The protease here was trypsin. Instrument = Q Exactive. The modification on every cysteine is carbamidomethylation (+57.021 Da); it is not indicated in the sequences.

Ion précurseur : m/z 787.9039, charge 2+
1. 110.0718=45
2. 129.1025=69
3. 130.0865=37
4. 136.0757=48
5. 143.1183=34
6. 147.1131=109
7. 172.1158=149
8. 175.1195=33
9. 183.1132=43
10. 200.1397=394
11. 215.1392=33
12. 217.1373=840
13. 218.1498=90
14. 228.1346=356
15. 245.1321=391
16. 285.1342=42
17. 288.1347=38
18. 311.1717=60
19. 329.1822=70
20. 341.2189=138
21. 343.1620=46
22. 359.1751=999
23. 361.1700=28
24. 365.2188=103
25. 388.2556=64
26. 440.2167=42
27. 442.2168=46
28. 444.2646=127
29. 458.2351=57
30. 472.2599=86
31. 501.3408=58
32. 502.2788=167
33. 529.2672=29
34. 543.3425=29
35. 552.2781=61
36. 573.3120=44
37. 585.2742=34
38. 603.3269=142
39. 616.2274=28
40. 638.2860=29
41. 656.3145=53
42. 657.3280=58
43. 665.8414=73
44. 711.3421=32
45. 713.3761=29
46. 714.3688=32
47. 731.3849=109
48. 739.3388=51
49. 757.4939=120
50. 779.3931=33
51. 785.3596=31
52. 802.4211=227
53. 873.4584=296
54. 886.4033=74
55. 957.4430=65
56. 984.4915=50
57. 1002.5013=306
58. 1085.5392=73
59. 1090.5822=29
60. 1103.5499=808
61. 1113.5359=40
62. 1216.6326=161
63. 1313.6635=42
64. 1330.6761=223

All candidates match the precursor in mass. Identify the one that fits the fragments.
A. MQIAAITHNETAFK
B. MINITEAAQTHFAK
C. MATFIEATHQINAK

Best fit: B
The number of matched b and y ions is 2 for A, 18 for B and 3 for C.

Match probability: 0.99
Fragment matches: 147.1131 is y(1), 218.1498 is y(2), 365.2188 is y(3), 502.2788 is y(4), 603.3269 is y(5), 731.3849 is y(6), 802.4211 is y(7), 873.4584 is y(8), 1002.5013 is y(9), 1103.5499 is y(10), 552.2781 is y(10)++, 1216.6326 is y(11), 1330.6761 is y(12), 665.8414 is y(12)++, 245.1321 is b(2), 359.1751 is b(3), 472.2599 is b(4), 573.3120 is b(5), 129.1025 is y(1)-H2O, 130.0865 is y(1)-NH3, 200.1397 is y(2)-H2O, 713.3761 is y(6)-H2O, 984.4915 is y(9)-H2O, 1085.5392 is y(10)-H2O, 657.3280 is y(12)-NH3++, 217.1373 is a(2), 444.2646 is a(4), 779.3931 is prec-NH3++, 215.1392 is int IT, 228.1346 is int IN, 285.1342 is int HF, 311.1717 is int NIT-H2O, 329.1822 is int NIT, 341.2189 is int INI, 110.0718 is imm(H)